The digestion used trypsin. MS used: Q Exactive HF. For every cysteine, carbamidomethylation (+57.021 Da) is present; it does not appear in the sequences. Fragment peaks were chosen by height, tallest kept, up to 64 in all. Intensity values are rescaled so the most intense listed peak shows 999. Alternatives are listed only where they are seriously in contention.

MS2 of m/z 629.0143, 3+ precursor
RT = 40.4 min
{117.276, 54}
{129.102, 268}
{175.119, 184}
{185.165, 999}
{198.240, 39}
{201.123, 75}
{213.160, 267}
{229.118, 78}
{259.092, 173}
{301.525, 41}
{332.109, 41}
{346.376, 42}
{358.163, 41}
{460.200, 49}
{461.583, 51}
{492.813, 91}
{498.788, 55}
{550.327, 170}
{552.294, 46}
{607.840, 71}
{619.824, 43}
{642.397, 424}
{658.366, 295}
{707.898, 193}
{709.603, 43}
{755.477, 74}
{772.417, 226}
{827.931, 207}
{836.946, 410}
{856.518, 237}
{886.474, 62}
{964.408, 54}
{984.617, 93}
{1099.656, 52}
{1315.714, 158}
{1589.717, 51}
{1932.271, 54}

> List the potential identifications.
1. LVEEVTDDKTLPKLER (confidence 0.99)

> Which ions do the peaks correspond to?
y1 at 175.119, a2 at 185.165, VT internal at 201.123, b2 at 213.160, VE internal at 229.118, EE internal at 259.092, TDD internal at 332.109, VEE internal at 358.163, TDDK internal at 460.200, y8++ at 492.813, y9++ at 550.327, b5-H2O at 552.294, y10++ at 607.840, y5 at 642.397, y11++ at 658.366, y12++ at 707.898, y6 at 755.477, y13++ at 772.417, y14-H2O++ at 827.931, y14++ at 836.946, y7 at 856.518, y15++ at 886.474, y8 at 984.617, y9 at 1099.656, y11 at 1315.714

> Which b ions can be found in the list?
b2.